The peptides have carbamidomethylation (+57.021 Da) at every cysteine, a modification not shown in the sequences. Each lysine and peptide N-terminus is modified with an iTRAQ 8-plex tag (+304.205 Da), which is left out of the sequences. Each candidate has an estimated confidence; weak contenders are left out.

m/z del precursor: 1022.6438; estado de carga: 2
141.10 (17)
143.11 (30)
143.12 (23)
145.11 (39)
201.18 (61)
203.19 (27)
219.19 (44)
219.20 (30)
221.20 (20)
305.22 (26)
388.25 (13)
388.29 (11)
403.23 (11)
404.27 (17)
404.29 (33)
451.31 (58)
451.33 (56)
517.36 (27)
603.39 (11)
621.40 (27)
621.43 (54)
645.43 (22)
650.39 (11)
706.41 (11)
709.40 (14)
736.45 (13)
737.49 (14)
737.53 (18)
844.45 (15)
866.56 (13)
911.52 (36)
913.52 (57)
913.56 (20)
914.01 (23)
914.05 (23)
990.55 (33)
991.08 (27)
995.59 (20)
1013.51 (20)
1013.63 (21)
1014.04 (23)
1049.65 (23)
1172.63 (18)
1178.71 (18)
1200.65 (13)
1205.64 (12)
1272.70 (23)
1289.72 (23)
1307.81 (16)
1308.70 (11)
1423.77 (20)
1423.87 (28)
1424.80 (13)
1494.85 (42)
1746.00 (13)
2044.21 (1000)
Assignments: y1+ +K 451.31; y3+ +AV 621.43; y4+ +D 736.45; y7+ +LSL 1049.65; y8+ +E 1178.71; b1+ +K 737.53; b2+ +E 866.56; b3+ +E 995.59; b8+ 1494.85; y9-H2O+ 1289.72; prec-H2O++ 1013.63
Leading candidate: KEELSLDAVK (prob. 90%)
Mods: only the fixed ones
Explained intensity: 13%

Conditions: Organism: Arachis hypogaea. Sample details: run type: fraction series; material: shell; extract: high-pH reversed-phase peptide fraction; itraq channels: mixed treatment conditions. Enzyme used for proteolysis: trypsin. The spectra were recorded on TripleTOF 5600.